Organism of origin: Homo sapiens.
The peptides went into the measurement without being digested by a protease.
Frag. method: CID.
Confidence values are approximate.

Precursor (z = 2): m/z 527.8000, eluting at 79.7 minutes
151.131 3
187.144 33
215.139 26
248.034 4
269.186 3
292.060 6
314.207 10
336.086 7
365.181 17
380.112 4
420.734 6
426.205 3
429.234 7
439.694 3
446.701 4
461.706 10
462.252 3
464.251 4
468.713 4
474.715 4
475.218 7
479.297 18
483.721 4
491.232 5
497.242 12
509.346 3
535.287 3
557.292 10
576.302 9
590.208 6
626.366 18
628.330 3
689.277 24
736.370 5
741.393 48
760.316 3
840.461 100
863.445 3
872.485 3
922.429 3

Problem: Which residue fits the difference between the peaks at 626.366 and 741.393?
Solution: Here the gap is 115.027, a match for aspartate (D) with its residue mass of 115.027.

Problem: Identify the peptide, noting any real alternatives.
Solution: TLVDFPLHL - firm

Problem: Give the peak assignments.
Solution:
187.14,a(2)
215.14,b(2)
314.21,b(3)
420.73,y(7)(2+)
429.23,b(4)
462.25,b(8)(2+)
479.30,y(4)
576.30,b(5)
626.37,y(5)
741.39,y(6)
840.46,y(7)

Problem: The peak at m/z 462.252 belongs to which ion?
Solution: Identity of m/z 462.252: b(8)(2+) - the first 8 residues (TLVDFPLH), charge 2+.

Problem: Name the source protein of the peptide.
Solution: MAP kinase-activating death domain protein (MADD, Q8WXG6), residues 291 to 299.